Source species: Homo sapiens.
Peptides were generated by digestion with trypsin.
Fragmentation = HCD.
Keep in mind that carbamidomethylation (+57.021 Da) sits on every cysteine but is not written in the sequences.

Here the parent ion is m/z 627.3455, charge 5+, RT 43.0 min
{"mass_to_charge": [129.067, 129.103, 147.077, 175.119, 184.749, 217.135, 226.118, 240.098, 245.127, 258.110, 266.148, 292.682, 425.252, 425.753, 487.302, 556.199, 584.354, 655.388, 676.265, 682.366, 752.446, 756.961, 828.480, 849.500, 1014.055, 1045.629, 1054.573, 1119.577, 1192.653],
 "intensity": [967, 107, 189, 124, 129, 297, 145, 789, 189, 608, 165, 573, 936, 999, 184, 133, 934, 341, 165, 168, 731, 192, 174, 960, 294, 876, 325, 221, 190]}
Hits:
  EQPFSQVLRPEPPDPEKLPVPPAPPSKR 0.90
Mods: none
Monoisotopic mass: 3131.6768 Da
Precursor error: +4.6 ppm
Backbone bonds with an ion: 9 of 27
Protein match: Protein FAM53C (FAM53C, Q9NYF3)
Residues: 89-116
Organism: Homo sapiens
Precursor neutral mass: 3131.691 Da
Order not shown by the fragments: E1-Q2, P3-D14, P15-L18, P19-V20, P25-K27
Fragment matches:
175.119: y1
226.118: internal QP
240.098: b2-18
258.110: b2
292.682: y5^2
425.252: y8^2
425.753: y8^2 13C
487.302: y4
584.354: y5
655.388: y6
752.446: y7
756.961: y14^2
849.500: y8
1045.629: y10